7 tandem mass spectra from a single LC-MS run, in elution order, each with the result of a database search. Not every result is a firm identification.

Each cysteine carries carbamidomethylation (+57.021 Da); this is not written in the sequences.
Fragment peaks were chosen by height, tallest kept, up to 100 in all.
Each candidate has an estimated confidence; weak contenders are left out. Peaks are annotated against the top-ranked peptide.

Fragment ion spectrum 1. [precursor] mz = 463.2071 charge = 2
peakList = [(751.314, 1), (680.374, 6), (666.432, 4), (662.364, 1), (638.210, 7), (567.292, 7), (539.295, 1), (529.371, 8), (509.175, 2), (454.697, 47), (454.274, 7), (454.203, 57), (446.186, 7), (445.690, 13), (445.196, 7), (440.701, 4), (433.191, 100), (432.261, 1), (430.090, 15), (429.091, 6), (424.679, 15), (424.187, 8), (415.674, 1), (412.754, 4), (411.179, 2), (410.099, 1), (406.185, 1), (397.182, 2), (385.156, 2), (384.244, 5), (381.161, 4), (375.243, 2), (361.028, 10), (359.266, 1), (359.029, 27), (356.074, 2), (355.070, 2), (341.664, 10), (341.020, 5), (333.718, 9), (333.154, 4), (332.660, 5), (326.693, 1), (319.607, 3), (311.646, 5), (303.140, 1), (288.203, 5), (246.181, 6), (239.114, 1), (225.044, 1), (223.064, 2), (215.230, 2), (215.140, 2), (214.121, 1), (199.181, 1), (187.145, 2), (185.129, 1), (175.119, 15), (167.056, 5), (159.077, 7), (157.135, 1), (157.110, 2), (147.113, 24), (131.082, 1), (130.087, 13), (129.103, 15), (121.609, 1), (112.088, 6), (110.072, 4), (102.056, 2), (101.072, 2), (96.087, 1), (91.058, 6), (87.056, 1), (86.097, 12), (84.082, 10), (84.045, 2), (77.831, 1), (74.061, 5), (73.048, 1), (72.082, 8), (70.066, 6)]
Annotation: none made
Possible identities: no reliable match

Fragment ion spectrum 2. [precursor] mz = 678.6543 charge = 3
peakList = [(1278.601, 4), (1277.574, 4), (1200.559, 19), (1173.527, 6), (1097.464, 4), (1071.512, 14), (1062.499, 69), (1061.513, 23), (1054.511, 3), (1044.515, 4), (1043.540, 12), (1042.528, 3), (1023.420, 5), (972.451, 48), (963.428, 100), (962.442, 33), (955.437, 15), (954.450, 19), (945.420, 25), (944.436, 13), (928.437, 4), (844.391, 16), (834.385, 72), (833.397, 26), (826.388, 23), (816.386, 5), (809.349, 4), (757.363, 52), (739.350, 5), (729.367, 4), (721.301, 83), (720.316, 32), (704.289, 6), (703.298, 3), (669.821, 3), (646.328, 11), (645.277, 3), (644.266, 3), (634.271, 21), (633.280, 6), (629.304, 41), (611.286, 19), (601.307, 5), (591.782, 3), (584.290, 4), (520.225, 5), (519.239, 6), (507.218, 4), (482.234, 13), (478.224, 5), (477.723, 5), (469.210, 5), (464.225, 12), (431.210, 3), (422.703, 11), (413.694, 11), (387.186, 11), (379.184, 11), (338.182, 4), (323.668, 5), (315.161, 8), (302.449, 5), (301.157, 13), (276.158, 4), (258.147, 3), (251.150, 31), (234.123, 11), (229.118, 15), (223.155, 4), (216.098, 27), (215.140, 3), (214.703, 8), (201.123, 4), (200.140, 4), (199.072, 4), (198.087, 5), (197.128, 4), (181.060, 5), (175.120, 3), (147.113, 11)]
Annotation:
147.113 y1
198.087 QS-H2O internal
201.123 LS internal
216.098 QS internal
223.155 a2
229.118 VE internal
251.150 b2
258.147 y2-H2O
276.158 y2
315.161 b6 2+
338.182 b3
379.184 b7 2+
387.186 y3-NH3
413.694 b8-H2O 2+
422.703 b8 2+
464.225 b5-H2O
477.723 b9-H2O 2+
478.224 b9-NH3 2+
482.234 b5
519.239 y4
591.782 b11-H2O 2+
601.307 a6
611.286 b6-H2O
629.304 b6
634.271 y5
703.298 y6-H2O
721.301 y6
729.367 a7
739.350 b7-H2O
757.363 b7
816.386 y7-H2O
826.388 b8-H2O
834.385 y7
844.391 b8
944.436 b17 2+
945.420 y8-H2O
954.450 b9-H2O
955.437 b9-NH3
963.428 y8
972.451 b9
1054.511 b10-NH3
1062.499 y9
1071.512 b10
1173.527 y10-NH3
1200.559 b11
1277.574 y11
Possible identities:
  IHSGSFQSQVELSN[+0.9840]DQEK, probability 50%
  IHSGSFQSQVELSNDQ[+0.9840]EK, probability 45%

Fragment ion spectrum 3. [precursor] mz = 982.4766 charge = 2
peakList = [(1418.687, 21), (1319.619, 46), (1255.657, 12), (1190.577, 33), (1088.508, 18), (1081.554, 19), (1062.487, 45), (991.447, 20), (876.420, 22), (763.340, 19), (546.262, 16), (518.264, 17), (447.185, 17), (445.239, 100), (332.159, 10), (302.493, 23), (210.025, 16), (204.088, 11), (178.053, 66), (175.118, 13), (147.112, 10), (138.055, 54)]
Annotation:
147.112 y1
332.159 b2
445.239 y5
447.185 b3
763.340 y8
876.420 y9
991.447 y10
1062.487 y11
1190.577 y12
1319.619 y13
Possible identities:
  IW[+31.9898]DVVEKADIGCTPGSGK, probability 90%

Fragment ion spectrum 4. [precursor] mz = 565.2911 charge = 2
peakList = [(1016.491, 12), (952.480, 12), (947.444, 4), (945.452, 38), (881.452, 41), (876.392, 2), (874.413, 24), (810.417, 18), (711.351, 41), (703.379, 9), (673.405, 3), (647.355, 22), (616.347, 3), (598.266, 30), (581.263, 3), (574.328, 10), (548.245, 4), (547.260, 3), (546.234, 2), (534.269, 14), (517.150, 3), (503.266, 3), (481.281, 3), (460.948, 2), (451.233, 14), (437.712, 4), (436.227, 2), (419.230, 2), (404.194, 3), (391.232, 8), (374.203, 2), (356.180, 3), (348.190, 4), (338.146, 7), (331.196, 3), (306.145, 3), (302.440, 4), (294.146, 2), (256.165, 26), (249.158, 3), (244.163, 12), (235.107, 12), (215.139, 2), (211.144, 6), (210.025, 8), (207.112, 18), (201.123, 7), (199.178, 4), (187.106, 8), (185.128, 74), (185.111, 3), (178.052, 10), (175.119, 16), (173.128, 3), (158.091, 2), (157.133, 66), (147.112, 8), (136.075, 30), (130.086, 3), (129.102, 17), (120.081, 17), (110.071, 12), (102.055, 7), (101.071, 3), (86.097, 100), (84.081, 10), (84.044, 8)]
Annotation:
86.097 Imm-L/I
136.075 Imm-Y
157.133 a2
158.091 y1-NH3
175.119 y1
185.128 b2
207.112 AY-CO internal
235.107 AY internal
256.165 b3
306.145 AAY internal
338.146 y2
348.190 AYL internal
356.180 y5 2+
391.232 a4
419.230 b4
437.712 y6 2+
451.233 y3
534.269 y4-CH4SO
598.266 y4
647.355 y5-CH4SO
711.351 y5
810.417 y6-CH4SO
874.413 y6
881.452 y7-CH4SO
945.452 y7
1016.491 y8
Possible identities:
  LAAYLM[+15.9949]LM[+31.9898]R, probability 90%

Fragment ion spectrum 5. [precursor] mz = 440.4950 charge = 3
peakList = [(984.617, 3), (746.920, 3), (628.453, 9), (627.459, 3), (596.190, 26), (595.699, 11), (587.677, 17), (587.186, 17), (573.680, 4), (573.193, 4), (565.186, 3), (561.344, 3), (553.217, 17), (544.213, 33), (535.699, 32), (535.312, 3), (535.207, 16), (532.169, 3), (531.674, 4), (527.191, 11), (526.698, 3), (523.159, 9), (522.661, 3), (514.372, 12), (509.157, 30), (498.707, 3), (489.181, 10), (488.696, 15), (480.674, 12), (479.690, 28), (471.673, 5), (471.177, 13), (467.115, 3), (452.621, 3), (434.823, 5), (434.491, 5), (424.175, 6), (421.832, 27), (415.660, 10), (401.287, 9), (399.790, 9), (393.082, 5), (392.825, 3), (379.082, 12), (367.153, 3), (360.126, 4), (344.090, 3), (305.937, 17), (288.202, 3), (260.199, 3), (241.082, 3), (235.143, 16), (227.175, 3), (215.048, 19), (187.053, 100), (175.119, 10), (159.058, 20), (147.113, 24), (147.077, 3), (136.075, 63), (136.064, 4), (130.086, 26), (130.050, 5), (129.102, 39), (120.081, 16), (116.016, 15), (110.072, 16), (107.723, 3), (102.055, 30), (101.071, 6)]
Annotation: none made
Possible identities: not identified

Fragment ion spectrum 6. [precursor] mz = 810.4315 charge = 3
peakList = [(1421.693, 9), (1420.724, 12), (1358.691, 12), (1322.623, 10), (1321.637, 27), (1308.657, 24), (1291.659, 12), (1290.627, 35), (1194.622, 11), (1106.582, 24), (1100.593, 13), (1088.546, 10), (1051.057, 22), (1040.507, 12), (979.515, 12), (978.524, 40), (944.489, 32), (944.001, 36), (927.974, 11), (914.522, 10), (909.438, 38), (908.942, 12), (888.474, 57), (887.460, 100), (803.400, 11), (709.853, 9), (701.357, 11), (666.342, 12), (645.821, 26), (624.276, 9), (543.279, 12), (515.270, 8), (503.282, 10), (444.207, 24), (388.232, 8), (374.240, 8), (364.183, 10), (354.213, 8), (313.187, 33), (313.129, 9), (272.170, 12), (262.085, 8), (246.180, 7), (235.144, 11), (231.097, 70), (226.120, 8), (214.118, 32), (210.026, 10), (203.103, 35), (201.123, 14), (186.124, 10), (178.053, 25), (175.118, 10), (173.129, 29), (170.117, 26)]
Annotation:
203.103 a2
226.120 PGA internal
231.097 b2
246.180 y2
313.187 VNV internal
354.213 PGAK internal
444.207 b4
503.282 y4
543.279 b5
666.342 y5
803.400 y6
887.460 y15 2+
944.001 y16 2+
1321.637 y10
1420.724 y11
Possible identities:
  TEVNVLPGAKVQ[+0.9840]FELHYQEVK, probability 95%

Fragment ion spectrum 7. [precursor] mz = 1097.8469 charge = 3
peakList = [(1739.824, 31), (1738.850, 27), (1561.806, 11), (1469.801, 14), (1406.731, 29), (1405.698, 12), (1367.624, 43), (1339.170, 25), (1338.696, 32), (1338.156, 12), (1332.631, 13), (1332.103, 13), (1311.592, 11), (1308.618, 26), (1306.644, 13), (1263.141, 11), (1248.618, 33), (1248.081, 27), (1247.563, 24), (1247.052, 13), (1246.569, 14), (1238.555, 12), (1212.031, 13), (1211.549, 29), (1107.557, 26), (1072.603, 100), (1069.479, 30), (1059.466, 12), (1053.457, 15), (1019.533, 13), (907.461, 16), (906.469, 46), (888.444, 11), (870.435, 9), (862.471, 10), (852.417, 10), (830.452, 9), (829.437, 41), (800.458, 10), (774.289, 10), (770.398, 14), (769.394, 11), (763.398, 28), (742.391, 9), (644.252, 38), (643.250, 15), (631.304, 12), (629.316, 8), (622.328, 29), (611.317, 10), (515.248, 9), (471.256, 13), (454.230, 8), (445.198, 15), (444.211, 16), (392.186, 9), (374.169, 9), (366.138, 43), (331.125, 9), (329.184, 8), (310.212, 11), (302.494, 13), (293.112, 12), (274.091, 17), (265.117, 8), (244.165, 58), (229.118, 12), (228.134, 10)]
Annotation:
228.134 b2
329.184 b3
331.125 NTD internal
444.211 b4
622.328 y5
769.394 y6
770.398 y6 isotope
888.444 y7-H2O
906.469 y7
1019.533 y8
1211.549 y21 2+
1238.555 y22-NH3 2+
1247.052 y22 2+
1247.563 y22 2+ isotope
1308.618 y11
1332.103 y24 2+
1338.696 b14-CH4SO
1367.624 y25 2+
Possible identities:
  LNTDIAGLASAIDM[+15.9949]STN[+0.9840]YNSDSLHFSNVFR via the M+1 peak, probability 65%
  LN[+0.9840]TDIAGLASAIDM[+15.9949]STNYN[+0.9840]SDSLHFSNVFR, probability 15%
  LN[+0.9840]TDIAGLASAIDM[+15.9949]STN[+0.9840]YNSDSLHFSNVFR, probability 10%

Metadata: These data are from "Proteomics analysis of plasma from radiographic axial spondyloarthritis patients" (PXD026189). The origin of the sample is Homo sapiens. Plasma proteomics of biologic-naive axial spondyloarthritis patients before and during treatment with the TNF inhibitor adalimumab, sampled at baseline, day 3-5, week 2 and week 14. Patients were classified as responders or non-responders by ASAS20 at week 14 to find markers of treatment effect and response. Conditions of this sample: material: depleted plasma; time: baseline; treatment: none (pre-treatment); clinical group: axial spondyloarthritis, non-responder. The protein sample was treated with trypsin for digestion. Data acquired on Q Exactive HF.